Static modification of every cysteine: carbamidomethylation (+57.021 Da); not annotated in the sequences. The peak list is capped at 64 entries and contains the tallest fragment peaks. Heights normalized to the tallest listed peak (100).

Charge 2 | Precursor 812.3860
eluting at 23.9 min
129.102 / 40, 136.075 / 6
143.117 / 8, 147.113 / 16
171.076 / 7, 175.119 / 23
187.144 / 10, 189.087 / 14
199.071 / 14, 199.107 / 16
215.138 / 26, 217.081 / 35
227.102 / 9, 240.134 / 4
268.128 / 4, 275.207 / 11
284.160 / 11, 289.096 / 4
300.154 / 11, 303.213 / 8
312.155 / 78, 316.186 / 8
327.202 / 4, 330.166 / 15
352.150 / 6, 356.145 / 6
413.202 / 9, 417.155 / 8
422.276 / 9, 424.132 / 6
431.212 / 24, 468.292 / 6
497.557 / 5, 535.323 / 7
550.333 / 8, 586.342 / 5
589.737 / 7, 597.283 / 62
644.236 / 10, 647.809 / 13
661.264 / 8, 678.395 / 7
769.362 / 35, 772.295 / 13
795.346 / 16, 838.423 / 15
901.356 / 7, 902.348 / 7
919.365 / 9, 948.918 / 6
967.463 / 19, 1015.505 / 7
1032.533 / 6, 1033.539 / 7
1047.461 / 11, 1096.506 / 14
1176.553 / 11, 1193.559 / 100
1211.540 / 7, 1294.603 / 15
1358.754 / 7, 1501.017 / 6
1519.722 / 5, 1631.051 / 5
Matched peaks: 147.11 y1+, 275.21 y2+, 422.28 y3+, 550.33 y4+, 678.40 y5+, 838.42 y6+, 967.46 y7+, 1096.51 y8+, 1193.56 y9+, 597.28 y9++, 1294.60 y10+, 647.81 y10++, 217.08 b2+, 330.17 b3+, 431.21 b4+, 129.10 y1-H2O+, 199.07 b2-H2O+, 312.16 b3-H2O+, 413.20 b4-H2O+, 189.09 a2+, 187.14 int TL-CO, 199.11 int TP, 215.14 int TL, 227.10 int PE, 289.10 int CQ, 316.19 int TLT, 356.15 int PEE, 417.16 int CQQ, 644.24 int PEECQ, 772.30 int PEECQQ
Assignment: DTLTPEECQQFKK
ID confidence: near certain
Precursor error: -2.2 ppm | Cleavages seen: 11 of 12

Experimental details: The sample was sourced from Homo sapiens. Experimental condition: clinical group: histologically normal; time: fetal; material: heart; extract: basic reversed-phase peptide fractionation; method: basic reversed-phase fractionation, LTQ Orbitrap Elite; fraction: 02. Spectra were acquired by HCD fragmentation.